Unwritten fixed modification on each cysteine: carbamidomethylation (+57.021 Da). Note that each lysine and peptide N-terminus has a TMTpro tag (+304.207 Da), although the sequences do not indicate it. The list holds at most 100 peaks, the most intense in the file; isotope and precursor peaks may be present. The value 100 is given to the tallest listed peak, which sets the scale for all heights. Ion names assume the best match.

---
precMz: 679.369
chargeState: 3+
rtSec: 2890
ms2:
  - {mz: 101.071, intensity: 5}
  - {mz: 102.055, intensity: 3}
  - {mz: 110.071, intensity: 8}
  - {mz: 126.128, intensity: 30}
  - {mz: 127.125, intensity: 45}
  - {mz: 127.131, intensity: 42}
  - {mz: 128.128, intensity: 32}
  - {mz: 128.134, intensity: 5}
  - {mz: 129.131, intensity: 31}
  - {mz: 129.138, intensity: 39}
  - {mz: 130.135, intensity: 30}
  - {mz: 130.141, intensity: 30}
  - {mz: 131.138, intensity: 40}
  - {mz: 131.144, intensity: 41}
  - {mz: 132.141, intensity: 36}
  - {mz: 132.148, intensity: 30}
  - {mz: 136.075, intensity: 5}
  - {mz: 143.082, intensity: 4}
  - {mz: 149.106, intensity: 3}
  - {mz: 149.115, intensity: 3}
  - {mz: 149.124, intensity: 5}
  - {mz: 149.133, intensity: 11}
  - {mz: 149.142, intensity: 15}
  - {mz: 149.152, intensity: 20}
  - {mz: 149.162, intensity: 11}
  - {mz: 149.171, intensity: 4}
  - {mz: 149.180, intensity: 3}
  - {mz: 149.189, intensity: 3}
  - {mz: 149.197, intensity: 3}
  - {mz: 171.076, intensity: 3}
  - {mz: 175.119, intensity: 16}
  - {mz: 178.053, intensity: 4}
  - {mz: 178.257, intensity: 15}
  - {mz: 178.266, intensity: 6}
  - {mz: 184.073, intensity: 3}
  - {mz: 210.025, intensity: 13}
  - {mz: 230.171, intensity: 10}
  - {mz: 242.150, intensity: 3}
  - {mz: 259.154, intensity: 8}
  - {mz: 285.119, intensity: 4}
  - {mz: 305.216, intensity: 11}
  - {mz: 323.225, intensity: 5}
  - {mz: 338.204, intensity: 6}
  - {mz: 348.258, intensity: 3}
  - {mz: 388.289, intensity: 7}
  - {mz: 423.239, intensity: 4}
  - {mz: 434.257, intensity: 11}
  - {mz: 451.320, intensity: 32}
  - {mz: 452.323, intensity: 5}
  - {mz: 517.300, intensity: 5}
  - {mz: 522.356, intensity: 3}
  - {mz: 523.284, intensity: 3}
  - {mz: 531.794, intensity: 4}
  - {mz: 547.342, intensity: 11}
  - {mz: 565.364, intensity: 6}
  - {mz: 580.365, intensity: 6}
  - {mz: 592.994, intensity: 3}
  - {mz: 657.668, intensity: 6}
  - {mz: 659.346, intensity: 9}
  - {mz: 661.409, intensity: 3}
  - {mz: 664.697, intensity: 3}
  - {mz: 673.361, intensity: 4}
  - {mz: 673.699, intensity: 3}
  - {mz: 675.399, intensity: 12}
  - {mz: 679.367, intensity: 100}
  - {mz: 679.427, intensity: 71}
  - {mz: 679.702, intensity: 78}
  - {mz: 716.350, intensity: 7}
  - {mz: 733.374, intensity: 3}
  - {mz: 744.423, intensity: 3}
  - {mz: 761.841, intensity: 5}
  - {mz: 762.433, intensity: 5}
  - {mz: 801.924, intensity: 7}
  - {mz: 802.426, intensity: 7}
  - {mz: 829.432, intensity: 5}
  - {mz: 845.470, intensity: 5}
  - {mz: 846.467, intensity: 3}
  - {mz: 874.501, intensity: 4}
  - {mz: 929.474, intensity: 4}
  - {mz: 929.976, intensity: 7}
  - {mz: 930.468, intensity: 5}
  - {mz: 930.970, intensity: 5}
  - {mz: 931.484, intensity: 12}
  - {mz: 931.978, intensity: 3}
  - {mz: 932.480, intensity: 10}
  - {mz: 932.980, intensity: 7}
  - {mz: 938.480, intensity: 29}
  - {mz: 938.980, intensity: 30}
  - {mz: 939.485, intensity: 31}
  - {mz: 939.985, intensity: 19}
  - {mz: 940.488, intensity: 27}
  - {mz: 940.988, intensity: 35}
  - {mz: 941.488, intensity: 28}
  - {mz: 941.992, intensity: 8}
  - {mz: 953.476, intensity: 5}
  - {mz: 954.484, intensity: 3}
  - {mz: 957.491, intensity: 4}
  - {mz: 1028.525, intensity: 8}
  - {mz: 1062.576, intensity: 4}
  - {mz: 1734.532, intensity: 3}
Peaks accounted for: 679.37 is precursor+++; 679.70 is precursor+++ iso1; 127.13 is tag reporter; 127.13 is tag reporter; 131.14 is tag reporter; 131.14 is tag reporter; 129.14 is tag reporter; 132.14 is tag reporter; 128.13 is tag reporter; 129.13 is tag reporter; 126.13 is tag reporter; 132.15 is tag reporter; 130.14 is tag reporter; 130.14 is tag reporter; 175.12 is y1; 675.40 is b3; 931.48 is b13++; 547.34 is b2; 434.26 is b1; 305.22 is tag ion; 1028.53 is y8-NH3; 259.15 is y3++; 716.35 is y5-NH3; 801.92 is y13++; 802.43 is y13++ iso1; 517.30 is y3; 829.43 is y6-NH3; 762.43 is b4; 101.07 is immonium Q; 128.13 is tag reporter; 845.47 is b5-H2O; 1062.58 is b7; 673.36 is precursor-H2O+++; 957.49 is y7-NH3; 523.28 is y8++; 846.47 is b5-H2O iso1; 102.06 is immonium E; 673.70 is precursor-H2O+++ iso1; 733.37 is y5; 744.42 is b4-H2O; 931.98 is b13++ iso1
Likeliest peptide: ELQSTQAQLSEWRR
Probability correct: 99%
Alternatives: none found
Molecular formula: C81[13C]7H143N25[15N]2O28; Calculated mass: 2035.0771 Da; Matched intensity: 56%; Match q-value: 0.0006; Taxon: Mus musculus; Neutral mass: 2035.085 Da

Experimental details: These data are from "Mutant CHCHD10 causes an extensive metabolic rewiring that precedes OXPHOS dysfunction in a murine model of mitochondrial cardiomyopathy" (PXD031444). Taxonomy: Mus musculus. Sample conditions: material: heart. Proteolytic enzyme: trypsin. Fragmentation was carried out by HCD, with Orbitrap Fusion Lumos as the instrument.